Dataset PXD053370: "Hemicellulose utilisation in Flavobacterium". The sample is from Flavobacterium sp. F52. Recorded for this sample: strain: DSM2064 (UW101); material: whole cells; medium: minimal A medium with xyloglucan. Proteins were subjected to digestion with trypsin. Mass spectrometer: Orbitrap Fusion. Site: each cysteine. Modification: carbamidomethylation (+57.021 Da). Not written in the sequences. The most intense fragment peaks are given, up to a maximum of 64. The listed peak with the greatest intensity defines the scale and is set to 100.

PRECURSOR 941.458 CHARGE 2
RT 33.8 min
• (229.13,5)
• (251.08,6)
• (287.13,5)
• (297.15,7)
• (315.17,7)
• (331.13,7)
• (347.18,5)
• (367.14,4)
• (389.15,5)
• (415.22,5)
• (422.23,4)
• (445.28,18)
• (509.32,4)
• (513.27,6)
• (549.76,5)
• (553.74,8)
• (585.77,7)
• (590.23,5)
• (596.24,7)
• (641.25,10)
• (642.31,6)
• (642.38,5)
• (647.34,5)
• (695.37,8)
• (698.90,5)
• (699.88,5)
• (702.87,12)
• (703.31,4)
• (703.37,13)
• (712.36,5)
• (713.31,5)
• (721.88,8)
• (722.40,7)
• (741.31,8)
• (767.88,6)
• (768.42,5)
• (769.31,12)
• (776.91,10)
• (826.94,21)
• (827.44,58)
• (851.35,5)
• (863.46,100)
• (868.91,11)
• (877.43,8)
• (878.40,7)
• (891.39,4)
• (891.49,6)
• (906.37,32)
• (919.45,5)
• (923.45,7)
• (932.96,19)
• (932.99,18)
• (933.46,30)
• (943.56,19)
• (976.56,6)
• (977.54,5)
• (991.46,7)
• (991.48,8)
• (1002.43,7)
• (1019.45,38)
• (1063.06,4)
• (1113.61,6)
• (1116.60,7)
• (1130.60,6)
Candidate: GASDFYQHIPASYLNAK, probability 99%
Bond coverage: 9 of 16
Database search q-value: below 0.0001
Measured neutral mass: 1880.901 Da
Explained peaks: y8 = 863.46, b9 = 1019.45, b8 = 906.37, precursor-NH3²⁺ 13C = 933.46, precursor-NH3²⁺ = 932.96, y4 = 445.28, y12²⁺ = 702.87, b7 = 769.31, y15-NH3²⁺ = 868.91, b6 = 641.25, a7 = 741.31, y6 = 695.37, y15²⁺ = 877.43, b11-NH3²⁺ = 585.77, b4 = 331.13, a9 = 991.46, y3-NH3 = 315.17, b9-NH3 = 1002.43, y13-NH3²⁺ = 767.88, y9 = 976.56, y10 = 1113.61, b10-H2O²⁺ = 549.76